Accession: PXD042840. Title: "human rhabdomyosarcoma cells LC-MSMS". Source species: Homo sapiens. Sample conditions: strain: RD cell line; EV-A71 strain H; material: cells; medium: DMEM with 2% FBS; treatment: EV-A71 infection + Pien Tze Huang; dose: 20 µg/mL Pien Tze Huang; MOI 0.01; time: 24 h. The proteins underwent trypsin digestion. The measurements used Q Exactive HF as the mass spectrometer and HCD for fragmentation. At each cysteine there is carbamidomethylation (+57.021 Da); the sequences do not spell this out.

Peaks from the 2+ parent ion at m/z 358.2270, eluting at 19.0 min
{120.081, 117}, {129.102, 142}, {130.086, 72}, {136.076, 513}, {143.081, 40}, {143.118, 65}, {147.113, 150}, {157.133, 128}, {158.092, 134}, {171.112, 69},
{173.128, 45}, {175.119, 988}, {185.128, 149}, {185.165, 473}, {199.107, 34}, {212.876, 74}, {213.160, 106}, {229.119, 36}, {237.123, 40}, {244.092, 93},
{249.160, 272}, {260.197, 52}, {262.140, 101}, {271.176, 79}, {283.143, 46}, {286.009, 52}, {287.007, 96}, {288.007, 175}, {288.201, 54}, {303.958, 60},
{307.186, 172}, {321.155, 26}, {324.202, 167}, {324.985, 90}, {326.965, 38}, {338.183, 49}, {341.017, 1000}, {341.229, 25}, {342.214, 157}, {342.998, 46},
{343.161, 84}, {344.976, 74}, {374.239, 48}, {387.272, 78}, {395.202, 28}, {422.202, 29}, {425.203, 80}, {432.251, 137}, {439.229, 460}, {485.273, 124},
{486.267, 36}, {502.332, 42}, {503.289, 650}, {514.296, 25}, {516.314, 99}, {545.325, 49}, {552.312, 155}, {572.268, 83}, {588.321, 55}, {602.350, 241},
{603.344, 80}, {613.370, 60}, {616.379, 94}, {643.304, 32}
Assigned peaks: y1 +R 175.12 | y4 +ASV 432.25 | y5 +A 503.29 | y6 +L 616.38 | b2 +VL 213.16 | y1-NH3 158.09 | y5-NH3 486.27 | a2 185.17
Proposed peptides:
1. VLAASVR (prob. 0.95)
Mods: none | Calculated mass: 714.4388 Da | Mass error: +0.9 ppm | Cleavages seen: 4 of 6 | Source protein: Zinc finger protein 787 (ZNF787, Q6DD87) | Position in protein: 212-218 | Observed mass: 714.439 Da